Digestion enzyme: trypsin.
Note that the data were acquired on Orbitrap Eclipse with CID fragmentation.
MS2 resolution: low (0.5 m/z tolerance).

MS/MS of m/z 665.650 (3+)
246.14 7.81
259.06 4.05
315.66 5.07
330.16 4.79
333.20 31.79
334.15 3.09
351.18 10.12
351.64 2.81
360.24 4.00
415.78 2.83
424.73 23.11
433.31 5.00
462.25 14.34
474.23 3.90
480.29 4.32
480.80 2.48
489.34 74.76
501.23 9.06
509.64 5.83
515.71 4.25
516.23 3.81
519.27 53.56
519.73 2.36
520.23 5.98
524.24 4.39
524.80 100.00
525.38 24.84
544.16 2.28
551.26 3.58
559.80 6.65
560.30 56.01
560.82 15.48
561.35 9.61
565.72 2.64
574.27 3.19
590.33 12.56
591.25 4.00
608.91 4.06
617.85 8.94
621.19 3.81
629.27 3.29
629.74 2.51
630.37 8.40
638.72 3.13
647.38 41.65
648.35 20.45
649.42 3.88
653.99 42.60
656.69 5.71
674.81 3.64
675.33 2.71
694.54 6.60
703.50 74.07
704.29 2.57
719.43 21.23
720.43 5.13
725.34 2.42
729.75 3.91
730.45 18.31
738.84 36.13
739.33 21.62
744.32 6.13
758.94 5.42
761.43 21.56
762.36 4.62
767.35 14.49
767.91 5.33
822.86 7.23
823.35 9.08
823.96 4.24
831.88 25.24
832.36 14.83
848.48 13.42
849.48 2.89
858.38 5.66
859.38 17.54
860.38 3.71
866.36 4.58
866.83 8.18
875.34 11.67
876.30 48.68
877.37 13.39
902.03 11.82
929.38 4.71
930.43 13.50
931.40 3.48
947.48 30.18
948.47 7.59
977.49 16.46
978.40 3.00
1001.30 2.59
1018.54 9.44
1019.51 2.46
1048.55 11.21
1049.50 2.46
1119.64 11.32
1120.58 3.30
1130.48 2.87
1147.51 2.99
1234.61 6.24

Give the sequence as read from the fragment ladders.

Precursor at m/z 665.650 and 3+, hence neutral mass 1993.928 Da.

y ions in order from the C-terminus, measured from water plus a proton (19.018):
y2 246.14: +227.12 = tentatively A + R, or L/I + N, or Q + V, order unknown
y3 333.20: +87.06 = S
y4 462.25: +129.05 = E
y5 519.27: +57.02 = G
y6 590.33: +71.06 = A
y7 647.38: +57.05 = G
y8 761.43: +114.05 = N
y9 876.30: +114.87 = D
y10 947.48: +71.18 = A
y11 1018.54: +71.06 = A
y12 1147.51: +128.97 = E
Last y ion to whole peptide (MH+): 847.43 = residues left unassigned

Reading from the N-terminal end, the b series starts at a proton (1.007):
b1 433.31: +432.30 = Q with the terminal +304.21
b(n) 719.43: +286.12 = residues left unassigned
b(n) 848.48: +129.05 = E
b(n) 977.49: +129.01 = E
b(n) 1048.55: +71.06 = A
b(n) 1119.64: +71.09 = A
b(n) 1234.61: +114.97 = D

So far the sequence reads (+304.21)-Q{286.12}EEAADNGAGES{227.12}, with masses in place of the unread parts.

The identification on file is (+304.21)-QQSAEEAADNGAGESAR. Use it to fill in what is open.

286.12 Da is QSA, whose residues add up to 286.128.
227.12 Da is AR, whose residues add up to 227.138.
Total: 1993.926 Da calculated, 1993.928 Da from the precursor.

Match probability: 99%
Peak labels: y2 246.14, y3 333.20, b5^2+ 424.73, b1 433.31, y4 462.25, y10^2+ 474.23, b6^2+ 489.34, y5 519.27, b7^2+ 524.80, b8^2+ 560.30, y12^2+ 574.27, y6 590.33, y6 13C 591.25, b9^2+ 617.85, y7-18 629.27, y7 647.38, b11^2+ 703.50, b4 719.43, b4 13C 720.43, b12^2+ 738.84, y8 761.43, y8 13C 762.36, b13^2+ 767.35, b14^2+ 831.88, b5 848.48, b5 13C 849.48, y9-17 859.38, y9-17 13C 860.38, b15^2+ 875.34, y9 876.30, y9 13C 877.37, b16-18^2+ 902.03, y10-17 930.43, y10-17 13C 931.40, y10 947.48, y10 13C 948.47, b6 977.49, b6 13C 978.40, y11 1018.54, y11 13C 1019.51, b7 1048.55, b7 13C 1049.50, b8 1119.64, b8 13C 1120.58, y12 1147.51, b9 1234.61